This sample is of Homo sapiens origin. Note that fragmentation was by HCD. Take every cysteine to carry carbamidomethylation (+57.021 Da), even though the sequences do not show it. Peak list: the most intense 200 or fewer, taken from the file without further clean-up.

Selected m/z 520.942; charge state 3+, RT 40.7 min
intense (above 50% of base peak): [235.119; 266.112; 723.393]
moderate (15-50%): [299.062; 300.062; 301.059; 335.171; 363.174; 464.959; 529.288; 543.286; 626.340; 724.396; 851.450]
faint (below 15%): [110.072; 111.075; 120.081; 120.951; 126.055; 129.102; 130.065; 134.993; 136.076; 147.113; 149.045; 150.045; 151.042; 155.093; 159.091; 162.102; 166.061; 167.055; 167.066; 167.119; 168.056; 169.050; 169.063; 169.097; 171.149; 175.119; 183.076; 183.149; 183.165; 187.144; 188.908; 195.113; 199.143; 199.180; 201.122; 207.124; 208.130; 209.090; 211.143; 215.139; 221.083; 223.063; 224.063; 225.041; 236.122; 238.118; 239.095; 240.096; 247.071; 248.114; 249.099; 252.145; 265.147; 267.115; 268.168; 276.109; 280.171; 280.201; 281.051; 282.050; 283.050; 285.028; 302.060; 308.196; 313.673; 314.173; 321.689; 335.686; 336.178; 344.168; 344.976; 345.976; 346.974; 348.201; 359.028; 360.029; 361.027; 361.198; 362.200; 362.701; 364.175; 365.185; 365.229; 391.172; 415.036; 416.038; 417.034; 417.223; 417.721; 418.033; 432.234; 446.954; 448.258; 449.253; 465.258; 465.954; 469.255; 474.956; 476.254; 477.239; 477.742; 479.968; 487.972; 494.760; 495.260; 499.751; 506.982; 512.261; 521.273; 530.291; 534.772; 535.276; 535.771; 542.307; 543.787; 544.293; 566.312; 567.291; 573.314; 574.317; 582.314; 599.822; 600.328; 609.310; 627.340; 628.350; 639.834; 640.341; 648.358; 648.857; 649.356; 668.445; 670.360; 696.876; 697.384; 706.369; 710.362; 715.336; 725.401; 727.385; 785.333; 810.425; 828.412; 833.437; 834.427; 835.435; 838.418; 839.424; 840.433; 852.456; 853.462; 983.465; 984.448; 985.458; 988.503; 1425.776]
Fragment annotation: y1+ (175.12); y2+ (361.20); y3+ (432.23); y4+ (529.29); y4++ (265.15); y5+ (626.34); y5++ (313.67); y6+ (723.39); y6++ (362.20); y7+ (851.45); y8+ (988.50); y8++ (494.76); y9++ (543.29); y10++ (599.82); y11++ (648.36); y12++ (696.88); b2+ (169.06); b3+ (266.11); b5+ (476.25); b7+ (710.36); b8+ (838.42); y2-NH3+ (344.17); y4-NH3+ (512.26); y5-NH3+ (609.31); y6-NH3+ (706.37); y7-NH3+ (834.43); y9-NH3++ (534.77); y11-NH3++ (639.83); a3+ (238.12); a5+ (448.26); a8+ (810.43); int(PP-CO) (167.12); int(PA) (169.10); int(PL-CO) (183.15); int(PP) (195.11); int(PH-CO) (207.12); int(PL) (211.14); int(PH) (235.12); int(PPL) (308.20); int(LPH) (348.20); int(PPLPH) (542.31); int(PLPHQ) (573.31); imm H (110.07); imm W (159.09); imm H isotope (111.08); int(PH-CO) isotope (208.13); int(PH) isotope (236.12); b3+ isotope (267.12); y5++ isotope (314.17); y6++ isotope (362.70); y8++ isotope (495.26); y4+ isotope (530.29); y9-NH3++ isotope (535.28); y9++ isotope (543.79); y9++ 2nd isotope (544.29); int(PLPHQ) isotope (574.32); y10++ isotope (600.33); y5+ isotope (627.34); y11-NH3++ isotope (640.34); y11++ isotope (648.86); y11++ 2nd isotope (649.36); y6+ isotope (724.40); y6+ 2nd isotope (725.40); y7-NH3+ isotope (835.44); b8+ isotope (839.42); b8+ 2nd isotope (840.43); y7+ isotope (852.46); y7+ 2nd isotope (853.46)
Top candidate: [-17.0265]-QGPPLPHQPPPAWR
Estimated probability: 0.99
Also possible: none
Calculated mass: 1559.7997 Da; Matched intensity: 59%; Cleavages seen: 12 of 13; Protein: SH2 domain-containing protein 2A (SH2D2A, Q9NP31); Position in protein: 350-363; Order taken from the database: Q1-G2